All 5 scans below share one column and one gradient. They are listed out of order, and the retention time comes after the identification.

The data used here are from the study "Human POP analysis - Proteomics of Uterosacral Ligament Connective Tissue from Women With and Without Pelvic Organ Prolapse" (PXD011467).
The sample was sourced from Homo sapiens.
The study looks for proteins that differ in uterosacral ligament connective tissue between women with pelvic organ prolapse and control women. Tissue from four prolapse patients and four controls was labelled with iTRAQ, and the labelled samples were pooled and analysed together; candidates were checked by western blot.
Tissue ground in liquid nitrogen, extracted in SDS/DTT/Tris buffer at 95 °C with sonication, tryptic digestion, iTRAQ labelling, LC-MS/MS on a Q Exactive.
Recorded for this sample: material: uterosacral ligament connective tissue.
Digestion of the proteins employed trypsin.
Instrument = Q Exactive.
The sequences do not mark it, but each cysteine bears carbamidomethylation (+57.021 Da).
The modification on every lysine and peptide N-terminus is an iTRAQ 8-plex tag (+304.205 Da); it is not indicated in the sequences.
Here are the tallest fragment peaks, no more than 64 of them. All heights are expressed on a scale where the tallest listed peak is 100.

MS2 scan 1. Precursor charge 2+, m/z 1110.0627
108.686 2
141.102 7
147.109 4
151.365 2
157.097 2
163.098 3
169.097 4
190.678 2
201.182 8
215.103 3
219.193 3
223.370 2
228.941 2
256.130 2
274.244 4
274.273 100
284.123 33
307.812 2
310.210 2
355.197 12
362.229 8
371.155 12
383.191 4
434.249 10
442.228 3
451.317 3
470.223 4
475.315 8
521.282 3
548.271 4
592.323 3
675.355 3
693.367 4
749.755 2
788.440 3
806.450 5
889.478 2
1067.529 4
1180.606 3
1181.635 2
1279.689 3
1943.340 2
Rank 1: ESATITCLVTGFSPADVF (prob. 99%)
Fragment annotation: b1 (434.249); b2 (521.282); y5 (548.271); b3 (592.323); b4-H2O (675.355); b4 (693.367); b5-H2O (788.440); b5 (806.450); b6-H2O (889.478); b7 (1067.529); b8 (1180.606); b9 (1279.689)
Eluted at 92.7 min

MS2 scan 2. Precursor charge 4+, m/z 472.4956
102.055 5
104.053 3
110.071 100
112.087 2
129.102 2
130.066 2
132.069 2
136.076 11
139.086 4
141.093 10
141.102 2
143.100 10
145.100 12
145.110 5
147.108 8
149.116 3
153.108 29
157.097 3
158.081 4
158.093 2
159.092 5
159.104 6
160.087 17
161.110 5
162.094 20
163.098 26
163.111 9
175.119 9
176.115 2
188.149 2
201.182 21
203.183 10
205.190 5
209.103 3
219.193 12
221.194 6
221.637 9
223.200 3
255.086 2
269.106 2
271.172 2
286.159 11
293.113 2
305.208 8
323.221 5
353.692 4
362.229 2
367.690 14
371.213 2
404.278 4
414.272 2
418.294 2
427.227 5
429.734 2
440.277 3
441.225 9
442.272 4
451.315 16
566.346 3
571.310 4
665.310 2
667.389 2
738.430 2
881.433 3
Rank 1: HEYFMHATDK (prob. 99%)
Fragment annotation: E immonium (102.055); M immonium (104.053); H immonium (110.071); Y immonium (136.076); b1(2+) (221.637); b2(2+) (286.159); whole tag (305.208); b3(2+) (367.690); a1 (414.272); y5-NH3(2+) (429.734); b4(2+) (441.225); b1 (442.272); y1 (451.315); y2 (566.346); b2 (571.310); y3 (667.389); y4 (738.430); b4 (881.433)
Eluted at 33.1 min

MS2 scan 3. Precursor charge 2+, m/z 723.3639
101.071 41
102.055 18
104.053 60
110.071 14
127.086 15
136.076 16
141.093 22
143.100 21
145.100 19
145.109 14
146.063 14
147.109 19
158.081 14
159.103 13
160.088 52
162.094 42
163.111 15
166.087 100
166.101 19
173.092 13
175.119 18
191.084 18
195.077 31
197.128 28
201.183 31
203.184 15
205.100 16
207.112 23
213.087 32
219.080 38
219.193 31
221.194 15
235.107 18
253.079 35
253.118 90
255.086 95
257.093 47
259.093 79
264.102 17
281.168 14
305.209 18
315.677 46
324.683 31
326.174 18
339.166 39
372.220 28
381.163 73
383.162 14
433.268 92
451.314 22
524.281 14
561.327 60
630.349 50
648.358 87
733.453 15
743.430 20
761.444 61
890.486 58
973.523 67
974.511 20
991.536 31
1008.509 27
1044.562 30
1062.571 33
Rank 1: QQSLETAMSF (prob. 99%)
Fragment annotation: Q immonium (101.071); E immonium (102.055); M immonium (104.053); y1 (166.087); int. TA (173.092); int. MS-CO (191.084); int. MS (219.080); y2-H2O (235.107); y2 (253.118); b1 (433.268); b2 (561.327); b3-H2O (630.349); b3 (648.358); a4 (733.453); b4-H2O (743.430); b4 (761.444); b5 (890.486); b6-H2O (973.523); b6-NH3 (974.511); b6 (991.536); b7-H2O (1044.562); b7 (1062.571)
Eluted at 82.9 min

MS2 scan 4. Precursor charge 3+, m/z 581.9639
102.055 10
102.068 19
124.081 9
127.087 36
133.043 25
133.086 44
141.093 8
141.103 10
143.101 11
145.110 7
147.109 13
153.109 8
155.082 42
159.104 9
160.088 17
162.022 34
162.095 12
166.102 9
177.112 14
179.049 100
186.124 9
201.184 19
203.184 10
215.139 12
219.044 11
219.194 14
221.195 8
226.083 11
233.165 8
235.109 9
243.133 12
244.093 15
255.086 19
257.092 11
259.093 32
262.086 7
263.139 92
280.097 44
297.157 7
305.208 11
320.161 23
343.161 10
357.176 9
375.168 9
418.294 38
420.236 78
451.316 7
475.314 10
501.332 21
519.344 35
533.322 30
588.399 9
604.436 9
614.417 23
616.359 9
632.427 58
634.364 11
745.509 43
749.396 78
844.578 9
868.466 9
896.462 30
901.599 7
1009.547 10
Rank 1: DLTDFLENVLTC (prob. 99%)
Fragment annotation: E immonium (102.055); C(cam) immonium (133.043); y1 (179.049); y2-H2O (262.086); y2 (280.097); int. ENV (343.161); int. LEN (357.176); y3-H2O (375.168); b1 (420.236); b2 (533.322); b3-H2O (616.359); b3 (634.364); b4 (749.396); a5 (868.466); b5 (896.462); b6 (1009.547)
Eluted at 107.8 min

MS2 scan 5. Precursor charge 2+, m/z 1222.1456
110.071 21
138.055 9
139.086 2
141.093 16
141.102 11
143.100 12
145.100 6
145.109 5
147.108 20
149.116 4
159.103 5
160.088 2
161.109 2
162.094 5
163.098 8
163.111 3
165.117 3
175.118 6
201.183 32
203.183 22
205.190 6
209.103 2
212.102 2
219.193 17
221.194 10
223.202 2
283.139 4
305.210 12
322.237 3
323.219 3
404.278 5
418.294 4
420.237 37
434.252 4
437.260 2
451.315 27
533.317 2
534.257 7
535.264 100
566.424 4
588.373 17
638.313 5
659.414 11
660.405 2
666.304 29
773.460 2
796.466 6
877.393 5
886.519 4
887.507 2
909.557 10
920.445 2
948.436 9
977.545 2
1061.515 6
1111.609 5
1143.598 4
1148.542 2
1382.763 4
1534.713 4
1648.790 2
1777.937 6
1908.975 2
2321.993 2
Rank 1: DDMPNALSALSDLHAHK (prob. 99%)
Fragment annotation: H immonium (110.071); int. HA (209.103); int. PN (212.102); int. PNA (283.139); whole tag (305.210); b1 (420.237); y1 (451.315); b2 (535.264); y2 (588.373); a3 (638.313); y3 (659.414); b3 (666.304); y4 (796.466); b5 (877.393); y5 (909.557); a6 (920.445); b6 (948.436); b7 (1061.515); y7 (1111.609); b8 (1148.542); y10 (1382.763); b12 (1534.713)
Eluted at 52.8 min